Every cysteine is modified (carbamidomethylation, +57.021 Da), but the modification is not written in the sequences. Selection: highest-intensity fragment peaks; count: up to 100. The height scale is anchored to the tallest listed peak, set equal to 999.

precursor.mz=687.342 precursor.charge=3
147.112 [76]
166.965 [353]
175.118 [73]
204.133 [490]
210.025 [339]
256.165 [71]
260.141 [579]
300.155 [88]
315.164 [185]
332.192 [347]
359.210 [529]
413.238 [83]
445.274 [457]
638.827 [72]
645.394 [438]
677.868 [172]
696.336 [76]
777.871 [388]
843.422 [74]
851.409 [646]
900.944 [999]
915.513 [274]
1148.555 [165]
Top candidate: MKVFYDKDCDLSIIQGK
Posterior probability: 0.99
Not ruled out: -
Modifications: only the fixed ones | Calculated mass: 2059.0118 Da | Matched intensity: 78% | Cleavages seen: 11 of 16 | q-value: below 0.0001 | Taxon: Pseudomonas putida | Residues the ladder does not order: M1-K2, D8-L11, S12-I13
Assigned peaks: y1 +K at 147.112, y2 +G at 204.133, y3 +Q at 332.192, y4 +I at 445.274, y6 +SI at 645.394, y10 at 1148.555, y11^2 +K at 638.827, y12^2 +D at 696.336, y13^2 +Y at 777.871, y14^2 +F at 851.409, y15^2 +V at 900.944, b2 +MK at 260.141, b3 +V at 359.210, y3-NH3 at 315.164

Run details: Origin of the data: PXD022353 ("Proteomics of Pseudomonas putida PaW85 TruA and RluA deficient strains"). The biological material was derived from Pseudomonas putida KT2440. The sample: strain: PaW85 (KT2440 isogenic); material: whole cells; genotype: wild type; medium: M9 glucose + casamino acids; time: mid-log phase. Digestion: trypsin. The experiment used LTQ Orbitrap XL as its mass spectrometer.